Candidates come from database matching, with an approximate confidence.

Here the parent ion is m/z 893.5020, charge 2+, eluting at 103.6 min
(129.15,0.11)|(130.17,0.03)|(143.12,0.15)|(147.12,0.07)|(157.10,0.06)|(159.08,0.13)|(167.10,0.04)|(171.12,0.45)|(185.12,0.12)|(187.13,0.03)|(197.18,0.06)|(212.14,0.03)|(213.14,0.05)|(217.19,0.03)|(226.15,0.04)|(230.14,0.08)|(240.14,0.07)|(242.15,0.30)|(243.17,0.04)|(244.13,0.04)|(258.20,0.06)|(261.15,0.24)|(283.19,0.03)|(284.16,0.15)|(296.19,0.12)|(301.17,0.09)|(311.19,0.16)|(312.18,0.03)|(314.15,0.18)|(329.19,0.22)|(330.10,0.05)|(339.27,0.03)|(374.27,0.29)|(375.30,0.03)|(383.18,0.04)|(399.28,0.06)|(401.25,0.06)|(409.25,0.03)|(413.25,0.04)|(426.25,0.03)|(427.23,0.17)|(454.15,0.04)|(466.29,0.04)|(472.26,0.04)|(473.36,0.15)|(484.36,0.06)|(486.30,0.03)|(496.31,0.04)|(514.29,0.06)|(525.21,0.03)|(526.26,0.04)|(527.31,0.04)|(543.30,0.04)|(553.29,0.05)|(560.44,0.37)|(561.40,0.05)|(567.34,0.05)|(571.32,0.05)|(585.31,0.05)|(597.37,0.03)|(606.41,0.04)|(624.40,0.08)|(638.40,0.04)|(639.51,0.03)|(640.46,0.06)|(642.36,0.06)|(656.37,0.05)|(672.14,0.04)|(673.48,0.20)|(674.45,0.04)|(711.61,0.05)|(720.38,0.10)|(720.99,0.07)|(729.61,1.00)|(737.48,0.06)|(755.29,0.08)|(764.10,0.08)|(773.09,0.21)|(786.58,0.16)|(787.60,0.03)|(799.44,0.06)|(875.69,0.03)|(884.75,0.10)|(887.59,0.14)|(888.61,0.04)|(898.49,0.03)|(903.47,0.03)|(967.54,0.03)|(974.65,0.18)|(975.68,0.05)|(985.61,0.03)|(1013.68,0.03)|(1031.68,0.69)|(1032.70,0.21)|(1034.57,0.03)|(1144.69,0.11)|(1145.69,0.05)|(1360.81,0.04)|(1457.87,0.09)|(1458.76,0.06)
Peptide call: VAASPSELGSTLLSVLNK
Posterior probability: 0.99
Other contenders: none in contention
Monoisotopic mass: 1784.9884 Da | Precursor mass error: +0.6 ppm | Bonds covered: 15 of 17
Peak labels: y1 147.12, y2 261.15, y3 374.27, y4 473.36, y5 560.44, y6 673.48, y7 786.58, y8 887.59, y9 974.65, y10 1031.68, y11 1144.69, y13 1360.81, y14 1457.87, y14^2+ 729.61, y15^2+ 773.09, b2 171.12, b3 242.15, b4 329.19, b5 426.25, b7 642.36, b8 755.29, y1-18 129.15, y5-17 543.30, y6-17 656.37, y10-18 1013.68, y15-18^2+ 764.10, b4-18 311.19, b7-18 624.40, b8-18 737.48, a2 143.12, a4 301.17, prec-18^2+ 884.75, y3 isotope 375.30, y5 isotope 561.40, y6 isotope 674.45, y7 isotope 787.60, y8 isotope 888.61, y9 isotope 975.68, y10 isotope 1032.70, y11 isotope 1145.69, y14 isotope 1458.76

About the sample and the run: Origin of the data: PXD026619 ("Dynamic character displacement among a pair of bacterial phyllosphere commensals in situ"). Species listed for the study: Rhizobium sp. Leaf68 and Sphingomonas sp. Leaf257. Enzyme used for proteolysis: trypsin. Spectra were recorded on Orbitrap Fusion using HCD fragmentation. MS2 resolution: low (0.5 m/z tolerance).